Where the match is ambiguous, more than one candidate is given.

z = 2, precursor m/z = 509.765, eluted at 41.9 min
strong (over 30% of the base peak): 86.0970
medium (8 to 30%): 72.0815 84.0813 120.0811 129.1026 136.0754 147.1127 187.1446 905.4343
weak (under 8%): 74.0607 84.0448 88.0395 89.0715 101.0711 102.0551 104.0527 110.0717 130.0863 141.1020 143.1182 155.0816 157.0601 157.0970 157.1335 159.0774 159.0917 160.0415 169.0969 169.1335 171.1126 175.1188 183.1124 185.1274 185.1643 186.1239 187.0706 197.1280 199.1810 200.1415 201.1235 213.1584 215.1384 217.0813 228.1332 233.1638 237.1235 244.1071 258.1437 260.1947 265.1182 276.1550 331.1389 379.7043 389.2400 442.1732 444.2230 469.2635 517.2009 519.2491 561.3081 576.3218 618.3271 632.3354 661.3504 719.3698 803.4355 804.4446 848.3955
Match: IGESGWIEK - confident, 99%
Mods: none | Formula: C46H71N11O15 | Calculated monoisotopic mass: 1017.5131 Da | Intensity explained: 59% | Bonds covered: 7 of 8 | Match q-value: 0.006
Ions assigned:
  84.04 imm E-H2O
  84.08 imm K-NH3
  86.10 imm L/I
  102.06 imm E
  129.10 y1-H2O
  130.09 y1-NH3
  143.12 a2
  147.11 y1
  159.08 int. GE-CO
  159.09 imm W
  171.11 b2
  187.07 int. GE
  217.08 int. ES
  244.11 int. GW
  258.14 y2-H2O
  276.16 y2
  331.14 int. SGW
  389.24 y3
  444.22 int. SGWI
  632.34 y5
  719.37 y6
  905.43 y8

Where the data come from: The protease here was trypsin. MS instrument: Q Exactive HF.